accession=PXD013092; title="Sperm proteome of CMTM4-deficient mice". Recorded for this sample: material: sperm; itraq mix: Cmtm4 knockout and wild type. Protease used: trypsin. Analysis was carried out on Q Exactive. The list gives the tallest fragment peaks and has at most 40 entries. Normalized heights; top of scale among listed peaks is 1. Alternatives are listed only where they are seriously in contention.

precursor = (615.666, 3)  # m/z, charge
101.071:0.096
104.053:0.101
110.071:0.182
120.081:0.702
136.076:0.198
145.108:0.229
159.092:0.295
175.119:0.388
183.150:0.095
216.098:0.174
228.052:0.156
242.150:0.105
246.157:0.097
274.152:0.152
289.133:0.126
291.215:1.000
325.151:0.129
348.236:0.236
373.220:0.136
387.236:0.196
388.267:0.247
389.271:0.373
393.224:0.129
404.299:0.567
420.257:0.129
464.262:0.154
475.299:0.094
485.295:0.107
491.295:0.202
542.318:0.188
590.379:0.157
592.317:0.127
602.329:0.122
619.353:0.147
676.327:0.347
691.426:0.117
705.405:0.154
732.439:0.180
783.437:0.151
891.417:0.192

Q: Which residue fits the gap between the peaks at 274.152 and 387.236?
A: The spacing comes out at 113.084. That corresponds to leucine or isoleucine (L/I), residue mass 113.084.

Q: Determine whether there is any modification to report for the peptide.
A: Affirmative: an iTRAQ 4-plex tag on the N-terminus and an iTRAQ 4-plex tag on K14.

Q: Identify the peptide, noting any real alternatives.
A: (itraq4)-EIPIEGLEFMGHGK(itraq4)
Probability: 99%

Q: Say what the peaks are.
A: y1 291.215 | y2 348.236 | y3 485.295 | y4 542.318 | b1 274.152 | b2 387.236 | b6 783.437 | a1 246.157 | imm M 104.053 | imm H 110.071 | imm F 120.081 | tag ion 145.108

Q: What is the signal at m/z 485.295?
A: The ion y3 gives the peak at m/z 485.295; it corresponds to the last 3 residues (HGK), charge 1+.